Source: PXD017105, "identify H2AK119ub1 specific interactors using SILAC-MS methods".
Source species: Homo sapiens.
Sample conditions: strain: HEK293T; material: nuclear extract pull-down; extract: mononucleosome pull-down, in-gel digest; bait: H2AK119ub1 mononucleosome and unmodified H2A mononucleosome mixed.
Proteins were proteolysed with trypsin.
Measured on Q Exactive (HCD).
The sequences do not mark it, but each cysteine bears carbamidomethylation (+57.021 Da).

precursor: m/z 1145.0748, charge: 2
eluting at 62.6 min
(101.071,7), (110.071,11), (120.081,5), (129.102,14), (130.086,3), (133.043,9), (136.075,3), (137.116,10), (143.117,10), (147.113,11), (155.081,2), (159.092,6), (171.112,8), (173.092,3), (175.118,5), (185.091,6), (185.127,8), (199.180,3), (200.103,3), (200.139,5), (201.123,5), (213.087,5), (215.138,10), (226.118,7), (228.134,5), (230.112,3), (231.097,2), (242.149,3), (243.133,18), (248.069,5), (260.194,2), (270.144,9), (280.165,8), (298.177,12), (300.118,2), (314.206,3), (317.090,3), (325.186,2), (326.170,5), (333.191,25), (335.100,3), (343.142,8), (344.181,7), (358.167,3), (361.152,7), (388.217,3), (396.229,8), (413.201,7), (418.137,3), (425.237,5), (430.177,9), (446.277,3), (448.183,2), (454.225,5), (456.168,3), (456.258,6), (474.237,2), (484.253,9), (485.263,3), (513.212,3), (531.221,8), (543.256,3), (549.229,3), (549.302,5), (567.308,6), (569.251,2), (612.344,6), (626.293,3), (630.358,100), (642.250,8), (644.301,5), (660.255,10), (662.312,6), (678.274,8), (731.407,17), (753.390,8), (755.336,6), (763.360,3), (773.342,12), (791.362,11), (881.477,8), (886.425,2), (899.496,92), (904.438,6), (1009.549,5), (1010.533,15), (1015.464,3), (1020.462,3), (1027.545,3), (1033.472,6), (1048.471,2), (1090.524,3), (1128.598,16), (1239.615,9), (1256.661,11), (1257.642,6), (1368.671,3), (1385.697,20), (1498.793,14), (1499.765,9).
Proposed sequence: IETSCSLLEQTQPATPSLWK (near certain, 99%)
Modified residues: only the fixed ones | Precursor mass error: -0.4 ppm | Matched intensity: 74% | Bond coverage: 14 of 19 | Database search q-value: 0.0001 | From protein: Nibrin (NBN, O60934) | Organism: Homo sapiens | Neutral mass: 2288.135 Da
Fragment ions:
101.07 → imm Q
129.10 → y1-H2O
130.09 → y1-NH3
133.04 → imm C(cam)
147.11 → y1
155.08 → int AT-H2O
159.09 → imm W
173.09 → int AT
185.09 → int PS
201.12 → int SL
213.09 → int ET-H2O
215.14 → a2
226.12 → int QP
230.11 → int QT
231.10 → int ET
243.13 → b2
248.07 → int SC
270.14 → int PAT
280.17 → int PSL-H2O
298.18 → int PSL
314.21 → int SLL
317.09 → int SCS-H2O
326.17 → b3-H2O
333.19 → y2
335.10 → int SCS
343.14 → int CSL-H2O
344.18 → b3
361.15 → int CSL
413.20 → b4-H2O
446.28 → y3
448.18 → int SCSL
454.23 → int PATPS
474.24 → int CSLL
484.25 → int PSLW
612.34 → y5-H2O
630.36 → y5
660.26 → b6-H2O
678.27 → b6
731.41 → y6
763.36 → a7
773.34 → b7-H2O
791.36 → b7
881.48 → y8-H2O
886.43 → b8-H2O
899.50 → y8
904.44 → b8
1009.55 → y9-H2O
1010.53 → y9-NH3
1015.46 → b9-H2O
1027.55 → y9
1033.47 → b9
1128.60 → y10
1239.62 → y11-NH3
1256.66 → y11
1368.67 → y12-NH3
1385.70 → y12
1498.79 → y13